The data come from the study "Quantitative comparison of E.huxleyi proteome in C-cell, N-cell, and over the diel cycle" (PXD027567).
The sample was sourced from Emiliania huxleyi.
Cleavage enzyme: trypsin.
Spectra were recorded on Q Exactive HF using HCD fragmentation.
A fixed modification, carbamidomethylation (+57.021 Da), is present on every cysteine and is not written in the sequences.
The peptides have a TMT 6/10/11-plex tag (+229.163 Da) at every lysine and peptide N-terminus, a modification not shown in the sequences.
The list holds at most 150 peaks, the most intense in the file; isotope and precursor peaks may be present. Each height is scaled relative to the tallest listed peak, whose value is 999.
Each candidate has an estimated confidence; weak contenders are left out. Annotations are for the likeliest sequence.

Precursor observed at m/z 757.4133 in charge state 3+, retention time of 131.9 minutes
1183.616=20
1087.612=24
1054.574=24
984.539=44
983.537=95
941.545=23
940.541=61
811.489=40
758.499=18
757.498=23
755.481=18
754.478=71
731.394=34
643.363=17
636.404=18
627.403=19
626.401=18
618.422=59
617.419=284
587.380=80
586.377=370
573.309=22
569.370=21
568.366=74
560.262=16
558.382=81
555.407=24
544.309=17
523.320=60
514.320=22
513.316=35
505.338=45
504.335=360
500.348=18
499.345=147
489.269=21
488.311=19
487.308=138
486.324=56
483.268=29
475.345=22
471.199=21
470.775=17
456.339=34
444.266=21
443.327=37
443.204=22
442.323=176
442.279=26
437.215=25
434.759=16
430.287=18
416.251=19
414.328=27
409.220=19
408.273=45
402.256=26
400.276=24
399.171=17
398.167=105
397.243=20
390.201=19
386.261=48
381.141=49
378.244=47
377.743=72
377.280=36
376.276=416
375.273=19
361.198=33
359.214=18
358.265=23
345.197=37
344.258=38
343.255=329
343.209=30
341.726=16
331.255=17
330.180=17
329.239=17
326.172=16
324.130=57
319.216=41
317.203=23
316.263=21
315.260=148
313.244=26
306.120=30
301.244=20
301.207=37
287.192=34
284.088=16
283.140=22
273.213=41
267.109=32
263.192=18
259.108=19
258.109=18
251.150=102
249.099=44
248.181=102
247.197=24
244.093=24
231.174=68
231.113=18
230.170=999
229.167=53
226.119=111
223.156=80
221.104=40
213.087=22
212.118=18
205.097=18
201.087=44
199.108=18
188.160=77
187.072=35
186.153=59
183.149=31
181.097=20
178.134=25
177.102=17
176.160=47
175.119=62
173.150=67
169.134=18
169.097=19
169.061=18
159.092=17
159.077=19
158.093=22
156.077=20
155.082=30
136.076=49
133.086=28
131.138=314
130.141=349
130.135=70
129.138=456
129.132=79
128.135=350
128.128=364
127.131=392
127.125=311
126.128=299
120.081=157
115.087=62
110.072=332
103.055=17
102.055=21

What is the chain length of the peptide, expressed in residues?
Number of residues: 17.

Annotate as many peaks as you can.
y1: 376.28
y2: 504.34
y3: 617.42
y4: 754.48
y4(2+): 377.74
y6: 940.54
y6(2+): 470.78
y7: 1087.61
y7(2+): 544.31
b1: 343.26
b2: 442.32
b3: 499.35
b4: 586.38
b6: 811.49
b8: 983.54
b9: 1054.57
b10: 1183.62
y1-18: 358.27
y2-18: 486.32
y2-17: 487.31
b4-18: 568.37
a1: 315.26
a2: 414.33
a4: 558.38
int. DA-28: 159.08
int. FG-28: 177.10
int. DA: 187.07
int. AE: 201.09
int. FG: 205.10
int. HL-28: 223.16
int. PQ: 226.12
int. GDA: 244.09
int. EH-18: 249.10
int. HL: 251.15
int. EH: 267.11
int. PQG: 283.14
int. GEH-18: 306.12
int. GEH: 324.13
int. PQGD: 398.17
int. GEHL: 437.22
int. FGEH: 471.20
immonium E: 102.06
immonium H: 110.07
immonium F: 120.08
intact tag: 230.17
tag reporter: 126.13
tag reporter: 127.13
tag reporter: 127.13
tag reporter: 128.13
tag reporter: 128.14
tag reporter: 129.13
tag reporter: 129.14
tag reporter: 130.14
tag reporter: 130.14
tag reporter: 131.14
intact tag M+1: 231.17
a1 M+1: 316.26
b1 M+1: 344.26
y1 M+1: 377.28
y4(2+) M+1: 378.24
int. PQGD M+1: 399.17
b2 M+1: 443.33
y2-17 M+1: 488.31
b3 M+1: 500.35
y2 M+1: 505.34
b4-18 M+1: 569.37
b4 M+1: 587.38
y3 M+1: 618.42
y4 M+1: 755.48
y6 M+1: 941.55
b8 M+1: 984.54

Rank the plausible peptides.
LVGSPQGDAEFGEHLQK
Confidence in the match: 99%